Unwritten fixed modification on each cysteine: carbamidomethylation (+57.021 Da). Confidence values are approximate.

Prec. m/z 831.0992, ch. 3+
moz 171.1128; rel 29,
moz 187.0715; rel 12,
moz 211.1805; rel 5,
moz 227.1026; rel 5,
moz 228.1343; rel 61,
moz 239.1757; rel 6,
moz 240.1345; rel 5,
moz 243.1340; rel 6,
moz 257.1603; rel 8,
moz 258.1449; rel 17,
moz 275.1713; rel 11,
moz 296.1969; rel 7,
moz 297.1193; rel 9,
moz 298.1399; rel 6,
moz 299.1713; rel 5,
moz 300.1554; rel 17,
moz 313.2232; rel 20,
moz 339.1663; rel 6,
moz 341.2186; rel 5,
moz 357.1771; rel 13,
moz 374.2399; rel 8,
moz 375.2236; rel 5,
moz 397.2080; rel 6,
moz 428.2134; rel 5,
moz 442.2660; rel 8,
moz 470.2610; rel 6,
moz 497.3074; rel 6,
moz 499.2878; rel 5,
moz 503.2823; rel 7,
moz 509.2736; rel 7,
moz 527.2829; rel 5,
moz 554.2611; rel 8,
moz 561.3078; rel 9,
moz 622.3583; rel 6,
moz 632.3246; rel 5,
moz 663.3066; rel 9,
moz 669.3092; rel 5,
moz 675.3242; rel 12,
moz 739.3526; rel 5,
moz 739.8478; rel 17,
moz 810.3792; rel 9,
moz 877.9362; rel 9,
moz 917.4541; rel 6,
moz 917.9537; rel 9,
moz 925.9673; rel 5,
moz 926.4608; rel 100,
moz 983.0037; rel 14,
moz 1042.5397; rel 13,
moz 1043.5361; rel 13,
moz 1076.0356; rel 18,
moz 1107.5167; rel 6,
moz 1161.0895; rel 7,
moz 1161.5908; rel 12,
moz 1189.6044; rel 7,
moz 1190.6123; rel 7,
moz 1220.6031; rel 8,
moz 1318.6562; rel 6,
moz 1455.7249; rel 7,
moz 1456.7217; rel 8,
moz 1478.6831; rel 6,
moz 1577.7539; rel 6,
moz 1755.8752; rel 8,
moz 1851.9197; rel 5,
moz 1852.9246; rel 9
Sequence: AVGLGELPPTTHQ(+0.98)FPEALEEVQK
Chance of being right: 98%
Mods: deamidation on Q13; Chemical formula: C112H175N27O37; Calculated mass: 2490.2642 Da; Cleavages seen: 14 of 22; Observed mass: 2490.276 Da; Order not fixed by the main ion series: A1-V2, G5-E6, P9-T11, P15-L18, Q22-K23
What each peak is: 275.1713 y2+ | 374.2399 y3+ | 503.2823 y4+ | 632.3246 y5+ | 1042.5397 y9+ | 1189.6044 y10+ | 1318.6562 y11+ | 1455.7249 y12+ | 877.9362 y15++ | 1851.9197 y16+ | 926.4608 y16++ | 983.0037 y17++ | 1076.0356 y19++ | 1161.0895 y21++ | 171.1128 b2+ | 228.1343 b3+ | 341.2186 b4+ | 527.2829 b6+ | 257.1603 y2-H2O+ | 258.1449 y2-NH3+ | 917.4541 y16-H2O++ | 917.9537 y16-NH3++ | 509.2736 b6-H2O+ | 622.3583 b7-H2O+ | 313.2232 a4+ | 499.2878 a6+ | 187.0715 internal GE | 227.1026 internal PE | 243.1340 internal EL | 298.1399 internal PEA | 300.1554 internal LGE | 339.1663 internal EVQ-H2O | 357.1771 internal EVQ | 397.2080 internal GELP | 663.3066 internal PPTTHQ(+0.98) | 669.3092 internal PEALEE | 1043.5361 y9+ 13C | 1161.5908 y21++ 13C | 1190.6123 y10+ 13C | 1456.7217 y12+ 13C | 1852.9246 y16+ 13C

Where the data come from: The sample: organism: SEM1b microbial consortium (Ruminiclostridium thermocellum, Coprothermobacter proteolyticus, Methanothermobacter thermautotrophicus and others); material: cells from culture; medium: spruce cellulose medium; time: 13 h. Protein cleavage by trypsin. Mass spectrometer: Q Exactive. Fragmentation method: HCD.